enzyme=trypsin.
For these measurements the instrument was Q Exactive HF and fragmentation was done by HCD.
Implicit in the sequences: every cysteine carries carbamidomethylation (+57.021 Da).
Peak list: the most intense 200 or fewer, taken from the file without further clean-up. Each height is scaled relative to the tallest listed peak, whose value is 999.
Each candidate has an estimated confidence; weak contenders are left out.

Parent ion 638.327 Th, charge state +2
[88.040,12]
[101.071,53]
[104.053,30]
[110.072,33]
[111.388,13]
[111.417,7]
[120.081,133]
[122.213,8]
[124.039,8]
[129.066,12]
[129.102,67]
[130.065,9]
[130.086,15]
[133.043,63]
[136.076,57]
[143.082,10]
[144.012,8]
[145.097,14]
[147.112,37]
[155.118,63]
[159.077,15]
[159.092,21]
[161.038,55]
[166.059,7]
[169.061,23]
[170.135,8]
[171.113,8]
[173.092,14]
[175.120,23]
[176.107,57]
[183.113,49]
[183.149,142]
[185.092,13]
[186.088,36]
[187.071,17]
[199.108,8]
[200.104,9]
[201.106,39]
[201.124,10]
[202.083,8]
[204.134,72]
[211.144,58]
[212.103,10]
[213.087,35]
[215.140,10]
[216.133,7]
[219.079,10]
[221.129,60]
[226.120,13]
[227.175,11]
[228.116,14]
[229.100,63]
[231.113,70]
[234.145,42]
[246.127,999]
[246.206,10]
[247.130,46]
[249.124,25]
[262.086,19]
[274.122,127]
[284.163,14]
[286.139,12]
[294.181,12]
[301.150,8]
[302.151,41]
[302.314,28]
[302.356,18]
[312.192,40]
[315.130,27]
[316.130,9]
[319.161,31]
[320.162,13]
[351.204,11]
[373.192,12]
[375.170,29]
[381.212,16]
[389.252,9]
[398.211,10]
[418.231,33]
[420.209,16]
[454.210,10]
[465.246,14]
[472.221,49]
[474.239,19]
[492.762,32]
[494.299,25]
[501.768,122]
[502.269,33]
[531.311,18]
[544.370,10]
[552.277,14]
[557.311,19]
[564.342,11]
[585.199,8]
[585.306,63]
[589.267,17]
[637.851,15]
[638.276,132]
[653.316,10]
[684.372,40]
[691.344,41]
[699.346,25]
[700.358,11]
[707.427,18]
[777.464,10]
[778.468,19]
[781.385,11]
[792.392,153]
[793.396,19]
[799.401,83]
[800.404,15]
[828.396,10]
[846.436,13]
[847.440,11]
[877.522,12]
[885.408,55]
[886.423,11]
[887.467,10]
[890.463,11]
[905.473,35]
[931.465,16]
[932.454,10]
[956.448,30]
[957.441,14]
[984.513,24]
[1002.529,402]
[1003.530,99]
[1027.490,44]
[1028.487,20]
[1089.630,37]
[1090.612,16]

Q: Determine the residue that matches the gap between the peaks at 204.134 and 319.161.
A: For a gap of 115.027, the match is aspartate (D), with residue mass 115.027.

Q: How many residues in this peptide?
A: 11 amino acid residues.

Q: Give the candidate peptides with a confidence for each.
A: CIPITCIVDGK 99%

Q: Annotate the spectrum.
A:
mz,ion
246.127,a2
1002.529,y9
792.392,y7
183.149,int(IP-CO)
274.122,b2
501.768,y9(2+)
1003.530,y9 isotope
204.134,y2
129.102,y1-H2O
133.043,a1
585.306,b5
211.144,int(IP)
472.221,int(PITC)
247.130,a2 isotope
691.344,y6
312.192,int(PIT)
684.372,int(PITCIV)
147.112,y1
905.473,y8
502.269,y9(2+) isotope
418.231,y4
492.762,y9-H2O(2+)
319.161,y3
375.170,int(ITC)
984.513,y9-H2O
262.086,int(TC)
793.396,y7 isotope
557.311,a5
474.239,int(TCIV)
531.311,y5
130.086,y1-NH3
88.040,immonium D
373.192,int(CIV)
887.467,y8-H2O
215.140,int(IT)
301.150,y3-H2O
Probable second peptide in the scan: FTAAGEFSNGFK, charge 2, m/z 638.30; its peaks: b2 249.124, y2 294.181, b3 320.162, y3 351.204, y4 465.246, y5 552.277, y6 699.346, y8 885.408, y9 956.448, y10 1027.490